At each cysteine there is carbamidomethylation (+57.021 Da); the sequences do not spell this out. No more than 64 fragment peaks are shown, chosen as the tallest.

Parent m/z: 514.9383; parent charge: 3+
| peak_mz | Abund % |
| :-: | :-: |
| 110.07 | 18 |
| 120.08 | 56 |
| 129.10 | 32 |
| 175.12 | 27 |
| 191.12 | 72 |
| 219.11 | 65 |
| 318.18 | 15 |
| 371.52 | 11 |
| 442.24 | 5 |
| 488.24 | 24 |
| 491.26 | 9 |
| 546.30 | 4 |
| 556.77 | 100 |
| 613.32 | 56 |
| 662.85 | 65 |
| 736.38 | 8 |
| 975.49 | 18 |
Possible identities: {"AFVLHGEKDQKDR": "99%"}
Modifications: none | Elemental formula: C67H107N21O21 | Calculated mass: 1541.7950 Da | Error: -1.3 ppm | Bonds covered: 7 of 12 | Protein's organism: Pseudomonas putida | Measured neutral mass: 1541.793 Da | Residues whose order the peaks leave open: G6-D9, Q10-D12
Peaks accounted for: y1 = 175.12, y4 = 546.30, y8 = 975.49, y8^2 = 488.24, y9^2 = 556.77, y10^2 = 613.32, y11^2 = 662.85, y11^3 = 442.24, y12^2 = 736.38, y12^3 = 491.26, b2 = 219.11, b3 = 318.18, a2 = 191.12, imm(H) = 110.07, imm(F) = 120.08

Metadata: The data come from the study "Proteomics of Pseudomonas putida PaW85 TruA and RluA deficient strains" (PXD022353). Organism(s): Pseudomonas putida KT2440. Protease used: trypsin. Acquisition instrument: LTQ Orbitrap XL.